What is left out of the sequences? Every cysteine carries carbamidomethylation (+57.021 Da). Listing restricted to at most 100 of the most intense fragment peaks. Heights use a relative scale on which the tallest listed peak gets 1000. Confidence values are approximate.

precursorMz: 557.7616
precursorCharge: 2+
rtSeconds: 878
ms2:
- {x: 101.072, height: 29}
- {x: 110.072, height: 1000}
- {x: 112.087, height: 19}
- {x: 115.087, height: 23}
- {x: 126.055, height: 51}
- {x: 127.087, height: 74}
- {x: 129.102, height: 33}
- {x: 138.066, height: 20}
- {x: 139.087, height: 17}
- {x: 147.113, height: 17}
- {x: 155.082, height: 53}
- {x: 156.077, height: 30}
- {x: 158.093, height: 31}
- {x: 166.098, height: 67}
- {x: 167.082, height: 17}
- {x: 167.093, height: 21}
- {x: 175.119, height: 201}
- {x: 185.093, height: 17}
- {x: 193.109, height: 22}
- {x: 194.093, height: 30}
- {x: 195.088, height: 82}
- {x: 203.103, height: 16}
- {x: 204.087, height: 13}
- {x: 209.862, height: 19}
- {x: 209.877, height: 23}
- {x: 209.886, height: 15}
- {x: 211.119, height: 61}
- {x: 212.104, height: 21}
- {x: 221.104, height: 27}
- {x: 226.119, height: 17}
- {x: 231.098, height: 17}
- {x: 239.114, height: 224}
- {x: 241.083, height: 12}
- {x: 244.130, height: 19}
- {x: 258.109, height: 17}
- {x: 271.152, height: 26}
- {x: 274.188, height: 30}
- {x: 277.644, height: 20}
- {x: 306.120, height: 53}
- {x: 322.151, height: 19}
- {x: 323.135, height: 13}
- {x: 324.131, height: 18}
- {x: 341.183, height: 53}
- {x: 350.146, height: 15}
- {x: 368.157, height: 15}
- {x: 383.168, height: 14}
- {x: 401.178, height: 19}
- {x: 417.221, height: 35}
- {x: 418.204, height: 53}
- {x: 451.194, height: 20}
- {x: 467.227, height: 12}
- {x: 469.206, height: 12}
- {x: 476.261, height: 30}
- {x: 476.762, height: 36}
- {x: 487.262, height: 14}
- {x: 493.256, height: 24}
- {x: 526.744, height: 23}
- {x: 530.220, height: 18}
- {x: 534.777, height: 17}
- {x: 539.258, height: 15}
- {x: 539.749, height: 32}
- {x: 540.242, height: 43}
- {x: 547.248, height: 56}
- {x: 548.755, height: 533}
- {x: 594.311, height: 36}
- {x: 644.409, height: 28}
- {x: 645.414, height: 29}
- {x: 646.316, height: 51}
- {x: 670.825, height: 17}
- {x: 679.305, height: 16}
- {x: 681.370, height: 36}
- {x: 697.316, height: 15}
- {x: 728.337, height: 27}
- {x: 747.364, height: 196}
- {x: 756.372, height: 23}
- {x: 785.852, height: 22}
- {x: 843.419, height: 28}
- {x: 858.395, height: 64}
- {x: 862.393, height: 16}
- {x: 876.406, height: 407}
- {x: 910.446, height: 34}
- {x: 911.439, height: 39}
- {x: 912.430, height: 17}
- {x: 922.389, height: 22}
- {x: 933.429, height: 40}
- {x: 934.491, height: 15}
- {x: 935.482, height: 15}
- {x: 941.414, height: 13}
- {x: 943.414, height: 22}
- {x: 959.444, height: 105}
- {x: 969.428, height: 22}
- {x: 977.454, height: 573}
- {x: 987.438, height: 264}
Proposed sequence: HTETVEQDR (prob. 99%)
Molecular formula: C44H71N15O19 | Mass error: +3.2 ppm | Share of listed intensity explained: 66% | Cleavages seen: 7 of 8 | Protein: Cornulin (CRNN, Q9UBG3) | Location: 354-362 | Protein's organism: Homo sapiens
Fragment matches:
110.072,immonium H
977.454,y8
548.755,p-H2O^2
876.406,y7
239.114,b2
175.119,y1
747.364,y6
959.444,y8-H2O
858.395,y7-H2O
211.119,a2
547.248,y4
418.204,y3
646.316,y5
158.093,y1-NH3
101.072,immonium Q
221.104,b2-H2O
922.389,b8-H2O
451.194,b4-H2O
112.087,immonium R-NH3
401.178,y3-NH3
530.220,y4-NH3
231.098,TE internal
258.109,EQ internal
203.103,TE-CO internal
679.305,b6-H2O
368.157,b3
697.316,b6
350.146,b3-H2O
469.206,b4

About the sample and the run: The sample was obtained from Homo sapiens. Recorded for this sample: material: stimulated saliva; extract: LysC and trypsin digest; method: nano-LC C18 reversed phase, Q Exactive HF, top12 DDA HCD. Fragmentation used: HCD.